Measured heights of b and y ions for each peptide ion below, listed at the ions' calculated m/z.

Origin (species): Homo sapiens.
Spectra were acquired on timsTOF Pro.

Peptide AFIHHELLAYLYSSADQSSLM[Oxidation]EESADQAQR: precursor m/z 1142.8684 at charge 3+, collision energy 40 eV
303.178 53% = y2
374.215 67% = y3
502.273 76% = y4
516.785 56% = b9^2+
590.749 59% = y10^2+
598.317 72% = b10^2+
617.300 45% = y5
647.291 43% = y11^2+
654.859 83% = b11^2+
688.337 49% = y6
734.323 53% = y13^2+
735.357 43% = b6
736.390 29% = b12^2+
775.369 79% = y7
779.906 52% = b13^2+
848.441 38% = b7
855.865 69% = y15^2+
858.941 65% = b15^2+
891.384 25% = y16^2+
904.412 11% = y8
916.454 60% = b16^2+
934.900 70% = y17^2+
961.525 37% = b8
980.484 91% = b17^2+
1024.000 100% = b18^2+
1032.562 32% = b9
1033.454 38% = y9
1059.948 52% = y19^2+
1116.490 44% = y20^2+
1124.058 34% = b20^2+
1180.490 10% = y10
1197.575 100% = b21^2+
1198.021 50% = y21^2+
1262.097 23% = b22^2+
1326.618 42% = b23^2+
1380.606 45% = y12
1405.653 9% = b25^2+
1463.166 58% = b26^2+
1626.743 19% = b29^2+

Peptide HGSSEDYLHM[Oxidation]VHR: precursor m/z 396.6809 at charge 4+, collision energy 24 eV
282.120 94% = b3
312.178 97% = y2
348.174 94% = y5^2+
369.152 47% = b4
404.716 100% = y6^2+
411.246 66% = y3
486.248 62% = y7^2+
498.194 68% = b5
558.282 81% = y4
613.221 60% = b6
695.341 27% = y5
808.425 13% = y6

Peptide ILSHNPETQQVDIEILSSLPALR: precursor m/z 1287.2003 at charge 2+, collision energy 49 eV
359.240 88% = y3
451.266 82% = b4
456.293 77% = y4
565.309 100% = b5
569.377 67% = y5
662.362 70% = b6
743.441 19% = y7
856.525 18% = y8
892.452 42% = b8
1020.511 72% = b9
1098.652 42% = y10

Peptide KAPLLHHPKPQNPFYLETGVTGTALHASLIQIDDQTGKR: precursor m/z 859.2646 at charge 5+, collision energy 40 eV
360.235 53% = y3
410.201 64% = y7^2+
461.283 38% = y4
466.743 49% = y8^2+
587.315 69% = y10^2+
589.342 34% = y5
624.372 81% = b11^2+
660.419 8% = b6
681.394 46% = b12^2+
687.373 85% = y12^2+
704.369 60% = y6
722.891 37% = y13^2+
791.421 40% = y14^2+
797.478 71% = b7
803.454 53% = b14^2+
819.396 34% = y7
847.963 47% = y15^2+
883.481 53% = y16^2+
884.986 100% = b15^2+
932.480 64% = y8
934.005 11% = y17^2+
941.528 40% = b16^2+
962.516 31% = y18^2+
1006.049 44% = b17^2+
1013.040 29% = y19^2+
1060.538 17% = y9
1062.574 32% = y20^2+
1085.084 57% = b19^2+
1091.085 88% = y21^2+
1134.618 19% = b20^2+
1141.609 62% = y22^2+
1173.622 36% = y10
1185.142 43% = b21^2+
1206.130 42% = y23^2+
1262.672 45% = y24^2+
1299.695 22% = b24^2+
1373.738 51% = y12
1444.775 22% = y13
1694.918 19% = y15

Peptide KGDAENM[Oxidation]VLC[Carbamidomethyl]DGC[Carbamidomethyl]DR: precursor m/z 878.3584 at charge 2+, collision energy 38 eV
301.151 52% = b3
372.188 70% = b4
501.230 56% = b5
507.198 55% = y4
615.273 64% = b6
622.225 58% = y5
762.309 51% = b7
782.256 62% = y6
861.377 100% = b8
895.340 58% = y7
994.408 96% = y8
1249.519 18% = b11
1255.486 29% = y10
1384.529 56% = y11

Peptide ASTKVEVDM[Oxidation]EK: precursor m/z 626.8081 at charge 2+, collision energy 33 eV
276.155 18% = y2
423.191 75% = y3
487.287 73% = b5
538.218 100% = y4
616.330 94% = b6
637.286 98% = y5
715.398 48% = b7
766.329 75% = y6
830.425 82% = b8
865.397 76% = y7

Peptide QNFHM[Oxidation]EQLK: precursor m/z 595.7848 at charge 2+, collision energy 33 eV
260.197 58% = y2
388.255 56% = y3
390.177 45% = b3
517.298 79% = y4
527.236 32% = b4
664.333 100% = y5
674.271 64% = b5
801.392 58% = y6
803.314 95% = b6
931.373 59% = b7
948.461 77% = y7
1044.457 14% = b8
1062.504 40% = y8

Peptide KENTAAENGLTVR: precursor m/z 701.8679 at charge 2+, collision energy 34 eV
545.341 75% = y5
615.310 18% = b6
659.383 93% = y6
744.352 41% = b7
788.426 93% = y7
859.463 100% = y8
930.500 75% = y9
1145.591 20% = y11
1274.634 21% = y12

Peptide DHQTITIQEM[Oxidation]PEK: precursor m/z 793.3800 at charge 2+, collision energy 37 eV
253.093 100% = b2
276.155 44% = y2
373.208 43% = y3
381.152 44% = b3
482.199 36% = b4
520.244 36% = y4
595.283 25% = b5
649.286 44% = y5
696.331 51% = b6
777.345 28% = y6
809.415 20% = b7
890.429 27% = y7
937.474 30% = b8
991.477 12% = y8
1104.561 27% = y9
1205.608 11% = y10
1213.552 13% = b10
1333.667 25% = y11

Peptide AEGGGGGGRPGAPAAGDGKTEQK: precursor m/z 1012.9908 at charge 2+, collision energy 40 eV
690.378 51% = y6
699.317 100% = b9
805.405 63% = y7
924.428 63% = b12
1021.481 72% = b13
1335.604 93% = b17